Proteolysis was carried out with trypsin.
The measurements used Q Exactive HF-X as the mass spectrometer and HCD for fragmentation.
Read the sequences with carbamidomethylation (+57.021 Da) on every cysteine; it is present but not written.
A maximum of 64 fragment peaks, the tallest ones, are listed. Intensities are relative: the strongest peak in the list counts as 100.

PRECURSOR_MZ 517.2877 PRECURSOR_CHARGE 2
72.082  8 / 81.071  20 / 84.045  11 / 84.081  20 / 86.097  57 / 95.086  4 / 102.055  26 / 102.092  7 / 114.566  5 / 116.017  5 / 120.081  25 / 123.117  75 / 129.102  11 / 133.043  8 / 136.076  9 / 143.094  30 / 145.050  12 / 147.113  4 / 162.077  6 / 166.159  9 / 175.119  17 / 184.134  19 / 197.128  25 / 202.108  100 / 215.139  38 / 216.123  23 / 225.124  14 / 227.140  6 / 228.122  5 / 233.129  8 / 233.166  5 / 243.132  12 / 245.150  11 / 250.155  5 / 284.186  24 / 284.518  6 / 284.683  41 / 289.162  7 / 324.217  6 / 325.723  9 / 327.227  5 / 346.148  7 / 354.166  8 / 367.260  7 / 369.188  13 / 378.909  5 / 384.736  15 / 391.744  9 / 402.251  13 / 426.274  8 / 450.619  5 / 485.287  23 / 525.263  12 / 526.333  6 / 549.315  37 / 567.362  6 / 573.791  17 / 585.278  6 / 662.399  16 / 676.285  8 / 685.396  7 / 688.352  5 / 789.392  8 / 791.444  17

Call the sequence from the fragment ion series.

With m/z 517.2877 and charge 2+, the precursor has a neutral mass of 1032.561 Da.

y series, C-terminal end first, starting from the mass of water plus a proton (19.018):
y1 175.119: +156.101 = R
y2 289.162: +114.043 = N
y3 402.251: +113.089 = L/I
y4 549.315: +147.064 = F
y5 662.399: +113.084 = L/I
y6 791.444: +129.045 = E
Intact peptide (MH+) less the final y ion: 242.12 = possibly E + L/I, or K + N (order not shown)

Together the steps give [gap 242.12]ELFLNR, with each open stretch written as its mass. L is written for L/I.

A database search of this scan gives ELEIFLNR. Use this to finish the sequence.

EL accounts for the 242.12 gap (calc. 242.127).
Whole peptide: calculated 1032.560 Da, measured 1032.561.

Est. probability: 99%
Peak labels: 84.05 is imm E-H2O | 86.10 is imm L/I | 102.06 is a1 | 120.08 is imm F | 175.12 is y1 | 215.14 is a2 | 225.12 is b2-H2O | 243.13 is b2 | 289.16 is y2 | 354.17 is b3-H2O | 402.25 is y3 | 549.32 is y4 | 662.40 is y5 | 791.44 is y6